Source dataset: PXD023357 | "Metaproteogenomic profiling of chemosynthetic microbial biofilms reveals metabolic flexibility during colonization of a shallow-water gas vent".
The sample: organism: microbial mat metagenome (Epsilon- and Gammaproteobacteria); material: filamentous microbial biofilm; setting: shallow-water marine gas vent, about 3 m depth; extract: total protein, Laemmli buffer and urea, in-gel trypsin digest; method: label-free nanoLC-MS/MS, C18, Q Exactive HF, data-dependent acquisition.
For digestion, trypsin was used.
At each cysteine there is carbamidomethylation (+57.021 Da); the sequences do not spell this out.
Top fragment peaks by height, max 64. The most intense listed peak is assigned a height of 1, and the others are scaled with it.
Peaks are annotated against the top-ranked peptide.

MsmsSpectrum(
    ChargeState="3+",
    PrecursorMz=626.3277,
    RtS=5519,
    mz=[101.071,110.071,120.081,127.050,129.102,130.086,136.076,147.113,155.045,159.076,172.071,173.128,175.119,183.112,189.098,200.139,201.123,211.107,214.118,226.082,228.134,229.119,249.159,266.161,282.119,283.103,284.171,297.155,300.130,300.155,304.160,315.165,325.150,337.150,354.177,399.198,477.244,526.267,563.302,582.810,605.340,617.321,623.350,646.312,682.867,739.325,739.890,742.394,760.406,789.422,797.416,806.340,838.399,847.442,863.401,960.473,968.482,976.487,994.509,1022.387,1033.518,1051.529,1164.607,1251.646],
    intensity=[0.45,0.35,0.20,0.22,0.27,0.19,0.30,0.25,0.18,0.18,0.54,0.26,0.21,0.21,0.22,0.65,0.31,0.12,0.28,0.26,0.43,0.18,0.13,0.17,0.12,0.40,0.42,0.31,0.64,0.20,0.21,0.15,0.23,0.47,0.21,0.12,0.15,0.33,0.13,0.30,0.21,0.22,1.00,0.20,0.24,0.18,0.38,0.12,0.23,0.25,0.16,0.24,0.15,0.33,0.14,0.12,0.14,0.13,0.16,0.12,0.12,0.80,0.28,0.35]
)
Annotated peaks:
mz,ion
101.071,imm. Q
110.071,imm. H
129.102,y1-H2O
130.086,y1-NH3
147.113,y1
266.161,y2-H2O
284.171,y2
300.155,b3
789.422,y13++
1033.518,y8
Candidate: AIDKGM(ox)VIKNVQLEHK, carrying a potassium ion in place of a proton (+37.956 Da) at an undetermined site [0.40] or LNSPLTM(ox)GQDIKSLTDK [0.20]
More than one peptide fits the precursor and some of the fragments.
Precursor neutral mass: 1875.961 Da